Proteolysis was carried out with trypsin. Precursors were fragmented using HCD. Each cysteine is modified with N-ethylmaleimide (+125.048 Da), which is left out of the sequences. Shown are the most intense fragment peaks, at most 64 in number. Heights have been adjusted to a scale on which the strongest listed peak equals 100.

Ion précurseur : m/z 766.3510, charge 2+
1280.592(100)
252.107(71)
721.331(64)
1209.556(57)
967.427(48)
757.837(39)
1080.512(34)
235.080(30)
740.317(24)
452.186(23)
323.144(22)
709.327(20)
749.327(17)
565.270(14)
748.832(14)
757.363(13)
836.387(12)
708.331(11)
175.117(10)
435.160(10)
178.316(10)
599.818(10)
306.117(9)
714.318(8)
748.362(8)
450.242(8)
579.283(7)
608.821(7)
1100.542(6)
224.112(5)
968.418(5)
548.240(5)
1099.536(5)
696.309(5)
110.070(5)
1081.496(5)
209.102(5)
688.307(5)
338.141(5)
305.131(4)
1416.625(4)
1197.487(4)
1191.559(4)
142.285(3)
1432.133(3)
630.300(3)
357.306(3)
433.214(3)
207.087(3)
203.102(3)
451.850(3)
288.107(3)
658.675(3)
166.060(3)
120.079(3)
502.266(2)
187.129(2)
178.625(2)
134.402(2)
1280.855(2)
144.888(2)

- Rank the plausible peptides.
  1. NHAEIMQEEFQR, near certain, 99%

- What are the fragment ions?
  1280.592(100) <y10>
252.107(71) <b2>
721.331(64) <unassigned>
1209.556(57) <y9>
967.427(48) <y7>
757.837(39) <precursor-NH3^2+>
1080.512(34) <y8>
235.080(30) <b2-NH3>
740.317(24) <unassigned>
452.186(23) <b4>
323.144(22) <b3>
709.327(20) <y11^2+>
749.327(17) <unassigned>
565.270(14) <b5>
748.832(14) <unassigned>
757.363(13) <unassigned>
836.387(12) <y6>
708.331(11) <y5>
175.117(10) <y1>
435.160(10) <b4-NH3>
178.316(10) <unassigned>
599.818(10) <unassigned>
306.117(9) <b3-NH3>
714.318(8) <unassigned>
748.362(8) <unassigned>
450.242(8) <y3>
579.283(7) <y4>
608.821(7) <unassigned>
1100.542(6) <unassigned>
224.112(5) <a2>
968.418(5) <unassigned>
548.240(5) <b5-NH3>
1099.536(5) <unassigned>
696.309(5) <b6>
110.070(5) <H immonium>
1081.496(5) <unassigned>
209.102(5) <int. HA>
688.307(5) <unassigned>
338.141(5) <int. HAE>
305.131(4) <b3-H2O>
1416.625(4) <unassigned>
1197.487(4) <unassigned>
1191.559(4) <y9-H2O>
142.285(3) <unassigned>
1432.133(3) <unassigned>
630.300(3) <unassigned>
357.306(3) <unassigned>
433.214(3) <y3-NH3>
207.087(3) <unassigned>
203.102(3) <unassigned>
451.850(3) <unassigned>
288.107(3) <unassigned>
658.675(3) <unassigned>
166.060(3) <unassigned>
120.079(3) <F immonium>
502.266(2) <unassigned>
187.129(2) <unassigned>
178.625(2) <unassigned>
134.402(2) <unassigned>
1280.855(2) <unassigned>
144.888(2) <unassigned>